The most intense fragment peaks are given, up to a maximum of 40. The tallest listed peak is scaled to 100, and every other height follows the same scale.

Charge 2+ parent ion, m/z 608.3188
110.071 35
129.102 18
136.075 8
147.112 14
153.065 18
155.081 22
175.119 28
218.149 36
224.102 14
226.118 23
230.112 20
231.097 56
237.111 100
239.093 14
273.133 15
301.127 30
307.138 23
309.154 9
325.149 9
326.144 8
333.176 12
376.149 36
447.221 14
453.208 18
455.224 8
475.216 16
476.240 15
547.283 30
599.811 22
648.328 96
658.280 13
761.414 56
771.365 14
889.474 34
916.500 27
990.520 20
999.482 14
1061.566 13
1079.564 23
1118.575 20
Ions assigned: 175.119 is y1, 476.240 is y4, 547.283 is y5, 648.328 is y6, 761.414 is y7, 889.474 is y8, 990.520 is y9, 1061.566 is y10, 1118.575 is y11, 155.081 is b2, 226.118 is b3, 455.224 is b5, 309.154 is b4-18, 599.811 is precursor-17^2, 230.112 is int. GAT
Leading candidate: PGATQITASVDR - 0.99
Formula: C50H86N16O19
Calculated mass: 1214.6255 Da
Error: -2.0 ppm
Share of listed intensity explained: 42%
Source protein: Tetraspanin-11 (TSPAN11, A1L157)
Protein positions: 137-148
Species: Homo sapiens
Neutral mass: 1214.623 Da

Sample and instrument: Biological source: Homo sapiens. The fragments were produced by HCD.